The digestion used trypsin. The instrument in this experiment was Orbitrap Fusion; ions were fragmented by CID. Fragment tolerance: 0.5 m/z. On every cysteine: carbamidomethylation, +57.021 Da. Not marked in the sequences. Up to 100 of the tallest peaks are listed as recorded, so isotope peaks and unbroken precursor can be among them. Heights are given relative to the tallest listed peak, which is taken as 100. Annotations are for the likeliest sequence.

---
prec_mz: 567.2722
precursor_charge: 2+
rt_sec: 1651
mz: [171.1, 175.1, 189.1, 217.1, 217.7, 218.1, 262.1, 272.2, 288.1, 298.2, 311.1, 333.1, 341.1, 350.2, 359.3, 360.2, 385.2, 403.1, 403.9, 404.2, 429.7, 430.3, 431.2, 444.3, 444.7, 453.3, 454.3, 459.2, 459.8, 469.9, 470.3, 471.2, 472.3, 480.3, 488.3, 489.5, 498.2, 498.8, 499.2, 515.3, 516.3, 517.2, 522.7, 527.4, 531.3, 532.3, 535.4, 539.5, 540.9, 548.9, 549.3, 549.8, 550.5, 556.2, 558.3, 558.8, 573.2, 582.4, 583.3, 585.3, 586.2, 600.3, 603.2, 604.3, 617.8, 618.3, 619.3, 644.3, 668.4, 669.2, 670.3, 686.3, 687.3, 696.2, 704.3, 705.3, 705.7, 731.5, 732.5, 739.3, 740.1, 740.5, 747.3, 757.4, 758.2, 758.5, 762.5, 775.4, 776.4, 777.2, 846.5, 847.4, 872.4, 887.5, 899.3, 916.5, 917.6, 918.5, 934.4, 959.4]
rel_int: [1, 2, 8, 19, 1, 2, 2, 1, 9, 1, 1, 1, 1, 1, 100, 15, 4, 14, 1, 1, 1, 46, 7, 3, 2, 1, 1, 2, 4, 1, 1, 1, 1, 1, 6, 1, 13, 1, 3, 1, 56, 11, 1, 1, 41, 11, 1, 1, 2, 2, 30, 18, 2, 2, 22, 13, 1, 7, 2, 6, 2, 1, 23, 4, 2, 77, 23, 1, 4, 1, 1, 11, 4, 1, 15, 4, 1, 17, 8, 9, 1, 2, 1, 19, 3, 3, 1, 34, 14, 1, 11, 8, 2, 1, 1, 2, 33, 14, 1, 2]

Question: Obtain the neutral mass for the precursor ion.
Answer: That works out to 1132.530 Da: (m/z − 1.00728) × 2.

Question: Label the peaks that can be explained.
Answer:
- y2 +SR, 262.1
- y3 +P, 359.3
- y4 +A, 430.3
- y5 +T, 531.3
- y6 +S, 618.3
- y7 +L, 731.5
- y8 +D, 846.5
- y9 +A, 917.6
- y9²⁺, 459.2
- b2 +SE, 217.1
- b3 +A, 288.1
- b4 +D, 403.1
- b5 +L, 516.3
- b6 +S, 603.2
- b7 +T, 704.3
- b8 +A, 775.4
- b10 +PS, 959.4
- b4-H2O, 385.2
- b5-H2O, 498.2
- b6-H2O, 585.3
- b7-H2O, 686.3
- b8-H2O, 757.4
- a2, 189.1
- a5, 488.3
- parent-H2O²⁺, 558.3
- y3 13C, 360.2
- y4 13C, 431.2
- b5 13C, 517.2
- y5 13C, 532.3
- b6-H2O 13C, 586.2
- b6 13C, 604.3
- y6 13C, 619.3
- b7 13C, 705.3
- y7 13C, 732.5
- b8-H2O 13C, 758.2
- b8 13C, 776.4
- y9 13C, 918.5

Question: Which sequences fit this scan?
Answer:
1. SEADLSTAPSR, almost certain

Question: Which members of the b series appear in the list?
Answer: b2, b3, b4, b5, b6, b7, b8 and b10.

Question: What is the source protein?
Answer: Phospholipase B-like (AB1Y20_003905, A0AB34J7W7), residues 413 to 423 (shared; other genes: 1).

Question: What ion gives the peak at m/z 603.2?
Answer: The peak at m/z 603.2 is the ion b6, which here means the first 6 residues (SEADLS), charge 1+.